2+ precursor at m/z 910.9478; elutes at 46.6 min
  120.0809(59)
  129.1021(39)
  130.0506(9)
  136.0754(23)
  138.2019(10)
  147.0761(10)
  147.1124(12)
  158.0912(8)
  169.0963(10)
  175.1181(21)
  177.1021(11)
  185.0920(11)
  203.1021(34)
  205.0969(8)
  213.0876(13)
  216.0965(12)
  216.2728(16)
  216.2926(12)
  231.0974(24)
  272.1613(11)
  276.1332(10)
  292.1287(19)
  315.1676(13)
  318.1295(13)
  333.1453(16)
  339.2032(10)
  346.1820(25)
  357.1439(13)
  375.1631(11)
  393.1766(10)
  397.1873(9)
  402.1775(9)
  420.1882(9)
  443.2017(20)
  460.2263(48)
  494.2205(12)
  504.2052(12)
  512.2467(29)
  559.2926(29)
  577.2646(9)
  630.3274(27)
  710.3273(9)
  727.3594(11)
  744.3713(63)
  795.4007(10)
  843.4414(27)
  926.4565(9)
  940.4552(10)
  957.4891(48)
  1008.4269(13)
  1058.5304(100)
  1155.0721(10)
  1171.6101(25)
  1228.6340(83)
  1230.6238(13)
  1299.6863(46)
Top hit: TESGFAGLTNVNAVNGGGR
Est. probability: 0.99
Competing matches: none close
Mass error: -0.1 ppm
Peak identities: 175.12 is y1, 346.18 is y4, 460.23 is y5, 559.29 is y6, 630.33 is y7, 744.37 is y8, 843.44 is y9, 957.49 is y10, 1058.53 is y11, 1171.61 is y12, 1228.63 is y13, 1299.69 is y14, 231.10 is b2, 318.13 is b3, 158.09 is y1-NH3, 443.20 is y5-NH3, 940.46 is y10-NH3, 213.09 is b2-H2O, 357.14 is b4-H2O, 504.21 is b5-H2O, 203.10 is a2, 177.10 is internal GF-CO, 205.10 is internal GF, 216.10 is internal TN, 272.16 is internal GLT, 276.13 is internal GFA, 292.13 is internal SGF, 315.17 is internal TNV, 120.08 is imm F

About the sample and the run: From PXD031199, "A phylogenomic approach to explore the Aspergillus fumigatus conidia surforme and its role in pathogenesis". Trypsin shaving of the conidial surface of four Aspergillus species (A. fumigatus, A. fischeri, A. oerlinghausenensis, A. lentulus) in resting and swollen (4 h germinated) conidia. The aim is to find surface proteins unique to A. fumigatus. Three biological replicates per species. Recorded for this sample: material: conidial surface peptides (trypsin shaving); medium: potato dextrose agar. For digestion, trypsin was used. MS used: Q Exactive HF.